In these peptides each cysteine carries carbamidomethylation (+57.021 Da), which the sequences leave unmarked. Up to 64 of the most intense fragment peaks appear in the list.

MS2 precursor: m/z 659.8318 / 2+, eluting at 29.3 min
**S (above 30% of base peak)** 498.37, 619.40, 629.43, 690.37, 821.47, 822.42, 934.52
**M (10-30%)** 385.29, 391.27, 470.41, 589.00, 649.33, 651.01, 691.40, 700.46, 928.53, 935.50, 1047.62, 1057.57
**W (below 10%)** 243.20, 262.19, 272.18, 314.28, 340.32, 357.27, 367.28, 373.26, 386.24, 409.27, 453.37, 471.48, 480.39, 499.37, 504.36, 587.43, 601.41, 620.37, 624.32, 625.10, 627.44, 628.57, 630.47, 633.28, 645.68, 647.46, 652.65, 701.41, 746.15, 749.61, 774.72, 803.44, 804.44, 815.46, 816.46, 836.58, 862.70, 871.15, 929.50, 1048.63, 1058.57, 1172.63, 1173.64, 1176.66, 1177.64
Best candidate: AAELIMADIEDK
ID confidence: very high
PTMs: none
Molecular formula: C56H95N13O21S
Monoisotopic mass: 1317.6486 Da
Error: +0.3 ppm
Explained intensity: 89%
Bonds covered: 10 of 11
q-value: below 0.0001
Residues whose order the peaks leave open: none
Peak assignments:
y2	262.19
b3	272.18
a4	357.27
b4-H2O	367.28
y3-H2O	373.26
b4	385.29
b4 isotope	386.24
y3	391.27
a5	470.41
b5-H2O	480.39
b5	498.37
b5 isotope	499.37
y4	504.36
y10++	589.00
y5	619.40
y5 isotope	620.37
b6	629.43
b6 isotope	630.47
p-H2O++	651.01
y6	690.37
y6 isotope	691.40
b7	700.46
b7 isotope	701.41
y7-H2O	803.44
b8	815.46
b8 isotope	816.46
y7	821.47
y7 isotope	822.42
b9	928.53
b9 isotope	929.50
y8	934.52
y8 isotope	935.50
y9	1047.62
y9 isotope	1048.63
b10	1057.57
b10 isotope	1058.57
b11	1172.63
b11 isotope	1173.64
y10	1176.66
y10 isotope	1177.64

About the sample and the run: The origin of the sample is Eubacterium limosum. Conditions of this sample: strain: ATCC 8486; material: cells; medium: defined medium with 50 mM proline betaine; treatment: growth substrate proline betaine. The proteins had been digested by trypsin. The mass spectrometer used for acquisition was Orbitrap Fusion. Low-resolution MS/MS; allow 0.5 m/z on fragment masses.